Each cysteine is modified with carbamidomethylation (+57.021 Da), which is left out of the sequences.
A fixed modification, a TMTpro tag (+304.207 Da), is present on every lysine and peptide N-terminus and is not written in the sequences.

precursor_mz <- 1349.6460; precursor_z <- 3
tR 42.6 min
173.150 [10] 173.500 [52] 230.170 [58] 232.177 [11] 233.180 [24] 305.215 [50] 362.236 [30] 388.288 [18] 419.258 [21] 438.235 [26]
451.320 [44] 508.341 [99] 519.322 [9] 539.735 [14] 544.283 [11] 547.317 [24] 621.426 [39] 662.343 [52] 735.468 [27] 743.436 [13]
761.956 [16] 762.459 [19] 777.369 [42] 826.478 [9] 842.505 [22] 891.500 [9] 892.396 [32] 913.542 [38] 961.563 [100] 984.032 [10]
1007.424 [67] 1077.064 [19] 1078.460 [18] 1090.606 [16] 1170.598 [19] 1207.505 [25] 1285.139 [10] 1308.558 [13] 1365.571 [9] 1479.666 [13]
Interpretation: GGQDDDDAETGLTEGEGEGEEEKEPENLGK
Estimated confidence: firm, 99%
Elemental formula: C148[13C]21H267N37[15N]6O70 | Calculated mass: 4045.9182 Da | Precursor mass error: -0.5 ppm | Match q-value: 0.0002 | Observed mass: 4045.916 Da
Peak assignments:
173.150 [10][?] 173.500 [52][?] 230.170 [58][?] 232.177 [11][?] 233.180 [24][?] 305.215 [50][intact tag] 362.236 [30][b1] 388.288 [18][?] 419.258 [21][b2] 438.235 [26][?]
451.320 [44][y1] 508.341 [99][y2] 519.322 [9][a3] 539.735 [14][?] 544.283 [11][?] 547.317 [24][b3] 621.426 [39][y3] 662.343 [52][b4] 735.468 [27][y4] 743.436 [13][?]
761.956 [16][y8(2+)] 762.459 [19][y8(2+)+i] 777.369 [42][b5] 826.478 [9][y9(2+)] 842.505 [22][?] 891.500 [9][?] 892.396 [32][b6] 913.542 [38][?] 961.563 [100][y6] 984.032 [10][y12(2+)]
1007.424 [67][b7] 1077.064 [19][y14(2+)] 1078.460 [18][b8] 1090.606 [16][y7] 1170.598 [19][?] 1207.505 [25][b9] 1285.139 [10][y18(2+)] 1308.558 [13][b10] 1365.571 [9][b11] 1479.666 [13][?]

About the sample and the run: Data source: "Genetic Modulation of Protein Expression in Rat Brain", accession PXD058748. Sample species: Rattus norvegicus. Sample details: material: whole brain. Enzymatic digestion was performed using trypsin. MS instrument: Orbitrap Fusion | fragmentation: HCD.